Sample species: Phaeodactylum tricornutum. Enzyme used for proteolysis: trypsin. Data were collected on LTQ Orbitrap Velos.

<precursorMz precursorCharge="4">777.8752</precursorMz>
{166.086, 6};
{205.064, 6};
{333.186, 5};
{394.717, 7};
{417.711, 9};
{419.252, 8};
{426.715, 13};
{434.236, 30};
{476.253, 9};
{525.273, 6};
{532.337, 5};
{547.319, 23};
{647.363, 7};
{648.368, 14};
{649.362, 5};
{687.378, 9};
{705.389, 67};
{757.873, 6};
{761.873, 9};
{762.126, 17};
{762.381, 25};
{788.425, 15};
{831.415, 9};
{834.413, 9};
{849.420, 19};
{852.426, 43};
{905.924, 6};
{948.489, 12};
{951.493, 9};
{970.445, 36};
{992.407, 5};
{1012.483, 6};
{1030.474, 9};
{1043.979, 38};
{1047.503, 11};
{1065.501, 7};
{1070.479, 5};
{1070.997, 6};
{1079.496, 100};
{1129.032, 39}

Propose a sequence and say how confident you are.
(itraq8)-NLDDSVTDDM(ox)LRDEFAVM(ox)GTITSAR
Match confidence: secure, 99%
Also possible: none

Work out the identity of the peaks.
internal M(ox)G	205.064
y3+	333.186
y8-CH4SO++	394.717
y8-H2O++	417.711
b1+	419.252
y8++	426.715
y4+	434.236
y9++	476.253
b2+	532.337
y5+	547.319
b3+	647.363
y6+	648.368
y7-H2O+	687.378
y7+	705.389
parent-CH4SO++++	761.873
parent-CH4SO++++ 13C	762.126
parent-CH4SO++++ 13C2	762.381
y8-CH4SO+	788.425
b5-H2O+	831.415
y8-H2O+	834.413
b5+	849.420
y8+	852.426
b13++	905.924
b6+	948.489
y9+	951.493
b14++	970.445
y18++	1030.474
b15++	1043.979
b16-H2O++	1070.479
b16-NH3++	1070.997
b16++	1079.496
b17++	1129.032

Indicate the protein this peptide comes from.
Polyadenylate-binding protein (PHATRDRAFT_23959, B7GDQ3), residues 333 to 357.

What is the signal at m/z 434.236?
You are looking at y4+ at m/z 434.236, which corresponds to the last 4 residues (TSAR), charge 1+.

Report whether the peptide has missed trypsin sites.
Count: 1. Location: after R12.